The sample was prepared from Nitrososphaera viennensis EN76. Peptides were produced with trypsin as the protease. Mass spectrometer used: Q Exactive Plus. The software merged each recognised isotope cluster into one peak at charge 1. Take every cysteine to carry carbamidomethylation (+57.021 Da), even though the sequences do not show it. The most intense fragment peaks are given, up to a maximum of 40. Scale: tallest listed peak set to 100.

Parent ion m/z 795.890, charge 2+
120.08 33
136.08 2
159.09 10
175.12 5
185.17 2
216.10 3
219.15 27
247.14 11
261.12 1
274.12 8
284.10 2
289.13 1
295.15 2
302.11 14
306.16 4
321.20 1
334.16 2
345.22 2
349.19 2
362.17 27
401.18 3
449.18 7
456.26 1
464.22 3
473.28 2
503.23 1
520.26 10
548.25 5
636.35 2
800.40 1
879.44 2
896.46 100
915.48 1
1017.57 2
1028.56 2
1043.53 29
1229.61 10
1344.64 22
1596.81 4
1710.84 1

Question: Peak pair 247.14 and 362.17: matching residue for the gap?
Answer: Difference 115.03, in line with aspartate (D) (residue mass 115.03).

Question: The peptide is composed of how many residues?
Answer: Length: 12 residues.

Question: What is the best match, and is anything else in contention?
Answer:
1. FVDWFPYYQGIR | 99%

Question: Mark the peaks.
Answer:
* 175.12 = y1
* 345.22 = y3
* 473.28 = y4
* 636.35 = y5
* 896.46 = y7
* 1043.53 = y8
* 1229.61 = y9
* 1344.64 = y10
* 247.14 = b2
* 362.17 = b3
* 548.25 = b4
* 456.26 = y4-NH3
* 879.44 = y7-NH3
* 219.15 = a2
* 520.26 = a4
* 261.12 = internal PY
* 274.12 = internal DW-CO
* 302.11 = internal DW
* 306.16 = internal WF-CO
* 334.16 = internal WF
* 401.18 = internal VDW
* 449.18 = internal DWF
* 120.08 = imm(F)
* 136.08 = imm(Y)
* 159.09 = imm(W)

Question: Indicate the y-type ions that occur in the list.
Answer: y1, y3, y4, y5, y7, y8, y9 and y10.

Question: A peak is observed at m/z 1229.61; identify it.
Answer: Ion y9 is the peak at m/z 1229.61: the last 9 residues (WFPYYQGIR), charge 1+.